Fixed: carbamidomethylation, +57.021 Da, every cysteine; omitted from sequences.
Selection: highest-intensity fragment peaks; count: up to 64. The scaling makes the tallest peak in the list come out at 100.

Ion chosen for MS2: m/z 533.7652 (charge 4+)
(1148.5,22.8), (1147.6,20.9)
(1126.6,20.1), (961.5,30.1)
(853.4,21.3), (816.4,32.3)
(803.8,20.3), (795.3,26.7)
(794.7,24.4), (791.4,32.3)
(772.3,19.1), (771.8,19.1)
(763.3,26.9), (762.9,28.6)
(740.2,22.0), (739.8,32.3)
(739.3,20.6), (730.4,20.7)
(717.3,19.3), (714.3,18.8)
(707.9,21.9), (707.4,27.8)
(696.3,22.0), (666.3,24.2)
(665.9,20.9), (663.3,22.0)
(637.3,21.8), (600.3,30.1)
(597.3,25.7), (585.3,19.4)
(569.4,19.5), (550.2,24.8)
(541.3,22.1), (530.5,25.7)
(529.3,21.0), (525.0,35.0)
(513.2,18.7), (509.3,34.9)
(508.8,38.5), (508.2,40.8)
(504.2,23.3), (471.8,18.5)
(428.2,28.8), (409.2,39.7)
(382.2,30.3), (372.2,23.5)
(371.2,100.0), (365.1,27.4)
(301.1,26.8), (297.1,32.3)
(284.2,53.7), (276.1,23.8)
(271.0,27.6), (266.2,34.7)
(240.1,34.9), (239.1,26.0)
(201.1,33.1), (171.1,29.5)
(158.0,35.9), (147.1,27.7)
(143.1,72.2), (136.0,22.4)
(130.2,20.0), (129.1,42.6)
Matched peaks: 147.1 -> y1 +K | 284.2 -> y2 +H | 791.4 -> y6 | 961.5 -> y8 +GL | 550.2 -> y9 2+ +H | 600.3 -> y10 2+ +T | 666.3 -> y11 2+ +M | 739.8 -> y12 2+ +M[Oxidation] | 803.8 -> y13 2+ +E | 853.4 -> y14 2+ +V | 569.4 -> y14 3+ | 266.2 -> y2-H2O | 239.1 -> b2-H2O | 240.1 -> b2-NH3 | 297.1 -> b3-NH3 | 409.2 -> b4-H2O | 637.3 -> b6-H2O | 508.8 -> b9-H2O 2+ | 129.1 -> y1-H2O or b2 2+ | 529.3 -> p-H2O 4+
Interpretation: QQGIVEM[Oxidation]MTHGLEQHLHK
Match probability: 80%
Alternatives: QQGIVEMM[Oxidation]THGLEQHLHK [15%]
These differ only in where the modification sits.
Protein: Co-chaperone DjlA N-terminal domain-containing protein (Tery_1040, Q117B2) | Species: Trichodesmium erythraeum | Neutral mass: 2131.032 Da

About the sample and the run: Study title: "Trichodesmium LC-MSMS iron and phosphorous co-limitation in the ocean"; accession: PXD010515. Organism: Trichodesmium erythraeum IMS101. Recorded for this sample: strain: IMS101. Proteins were proteolysed with trypsin. MS/MS acquired on Orbitrap Fusion. Fragment masses are of low resolution, good to about 0.5 m/z.